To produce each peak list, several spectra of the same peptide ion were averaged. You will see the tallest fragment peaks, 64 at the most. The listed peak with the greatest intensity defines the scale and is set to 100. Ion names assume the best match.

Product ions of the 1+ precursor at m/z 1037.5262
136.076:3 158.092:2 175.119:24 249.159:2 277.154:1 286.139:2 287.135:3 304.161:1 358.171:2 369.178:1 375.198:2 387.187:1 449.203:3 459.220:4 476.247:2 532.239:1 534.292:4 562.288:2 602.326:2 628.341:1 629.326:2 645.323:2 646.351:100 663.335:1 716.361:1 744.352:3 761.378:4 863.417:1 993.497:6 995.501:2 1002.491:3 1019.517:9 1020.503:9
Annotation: 175.119 is y_1 +R; 304.161 is y_2 +E; 375.198 is y_3 +A; 476.247 is y_4 +T; 646.351 is y_6 +GL; 761.378 is y_7 +D; 277.154 is b_2 +YL; 449.203 is b_4 +DG; 562.288 is b_5 +L; 663.335 is b_6 +T; 863.417 is b_8 +AE; 459.220 is y_4-NH3; 628.341 is y_6-H2O; 629.326 is y_6-NH3; 744.352 is y_7-NH3; 645.323 is b_6-H2O; 716.361 is b_7-H2O; 249.159 is a_2; 534.292 is a_5; 1019.517 is precursor-H2O; 1020.503 is precursor-NH3; 286.139 is internal-LDG; 387.187 is internal-DGLT; 136.076 is imm. Y
ID: YLDGLTAER, confident
PTMs: none
Elemental formula: C45H72N12O16
Share of listed intensity explained: 90%
Protein match: Keratin, type II cytoskeletal 2 epidermal (KRT2, P35908)
Taxon: Homo sapiens
Order taken from the database: Y1-L2

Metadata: The biological material was derived from Homo sapiens. Method used for fragmentation: HCD.